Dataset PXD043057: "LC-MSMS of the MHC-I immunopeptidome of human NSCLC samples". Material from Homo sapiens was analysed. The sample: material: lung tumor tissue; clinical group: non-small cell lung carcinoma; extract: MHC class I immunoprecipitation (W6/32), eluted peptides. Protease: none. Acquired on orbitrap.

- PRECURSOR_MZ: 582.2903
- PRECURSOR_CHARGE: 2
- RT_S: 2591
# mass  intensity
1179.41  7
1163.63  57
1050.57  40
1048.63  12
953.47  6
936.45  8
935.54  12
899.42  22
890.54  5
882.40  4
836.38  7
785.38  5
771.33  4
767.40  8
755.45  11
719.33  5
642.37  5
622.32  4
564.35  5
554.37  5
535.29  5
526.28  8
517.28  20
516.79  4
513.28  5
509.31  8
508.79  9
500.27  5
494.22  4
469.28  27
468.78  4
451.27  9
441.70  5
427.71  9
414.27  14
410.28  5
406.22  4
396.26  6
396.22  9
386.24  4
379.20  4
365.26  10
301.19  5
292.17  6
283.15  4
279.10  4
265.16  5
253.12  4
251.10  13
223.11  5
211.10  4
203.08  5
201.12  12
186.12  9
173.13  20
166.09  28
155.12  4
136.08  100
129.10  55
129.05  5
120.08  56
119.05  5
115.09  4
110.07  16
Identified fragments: {"120.08": "immonium F", "136.08": "immonium Y", "166.09": "y1", "265.16": "y2", "292.17": "b2", "379.20": "y3", "427.71": "y7-H2O²⁺", "441.70": "b7-NH3²⁺", "494.22": "internal YKDS", "535.29": "b4", "622.32": "b5", "785.38": "b6", "882.40": "b7-NH3", "899.42": "b7"}
Hits:
  KYKDSYNVF, probability 0.99
Precursor mass error: +0.1 ppm | Matched intensity: 33% | Order taken from the database: K1-Y2, K3-D4